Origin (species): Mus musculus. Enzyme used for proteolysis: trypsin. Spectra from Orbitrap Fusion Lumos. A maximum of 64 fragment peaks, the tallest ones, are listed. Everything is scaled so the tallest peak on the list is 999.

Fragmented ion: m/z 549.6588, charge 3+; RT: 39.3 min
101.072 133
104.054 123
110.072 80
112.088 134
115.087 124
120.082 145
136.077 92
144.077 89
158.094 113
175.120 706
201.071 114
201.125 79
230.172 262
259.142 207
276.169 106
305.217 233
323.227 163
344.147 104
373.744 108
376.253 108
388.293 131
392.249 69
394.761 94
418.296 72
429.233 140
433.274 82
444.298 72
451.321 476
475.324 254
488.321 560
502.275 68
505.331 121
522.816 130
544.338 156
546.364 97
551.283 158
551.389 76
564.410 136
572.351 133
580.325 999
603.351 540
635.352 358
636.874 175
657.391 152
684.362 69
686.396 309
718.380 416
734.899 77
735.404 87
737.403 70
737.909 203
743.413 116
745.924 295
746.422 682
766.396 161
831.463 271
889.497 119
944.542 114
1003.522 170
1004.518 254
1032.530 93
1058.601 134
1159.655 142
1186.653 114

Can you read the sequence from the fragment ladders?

Neutral mass 1645.955 Da (precursor m/z 549.6588, 3+).

Series: y; read from: C-terminus; start: water plus a proton (19.018):
y1 175.120: +156.102 = R
y2 276.169: +101.049 = T
y4 488.321: +212.152 = a gap that could be L/I + V
y5 603.351: +115.030 = D
y6 718.380: +115.029 = D
y7 831.463: +113.083 = L/I
y8 944.542: +113.079 = L/I
y9 1058.601: +114.059 = N
y10 1186.653: +128.052 = Q
Beyond the last y ion, up to the whole peptide (MH+): 460.31 = R with the terminal +304.21

Putting the steps together: (+304.21)-RQNLLDD[212.152 Da]TR. This is not a full sequence. Any L could be I.

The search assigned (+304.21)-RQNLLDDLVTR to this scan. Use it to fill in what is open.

Gap 212.152 -> LV (212.152)
Calculated mass 1645.944 Da; observed 1645.955 Da.

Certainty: very high, 99%
Peaks accounted for:
immonium Q	101.072
immonium R-NH3	112.088
y1-NH3	158.094
y1	175.120
internal VT	201.125
y2-NH3	259.142
y2	276.169
tag ion	305.217
internal LDD	344.147
y4	488.321
b6²⁺	522.816
b2-NH3	572.351
b7²⁺	580.325
y5	603.351
b8²⁺	636.874
b9²⁺	686.396
y6	718.380
y7	831.463
y8	944.542
y9	1058.601
b7	1159.655
y10	1186.653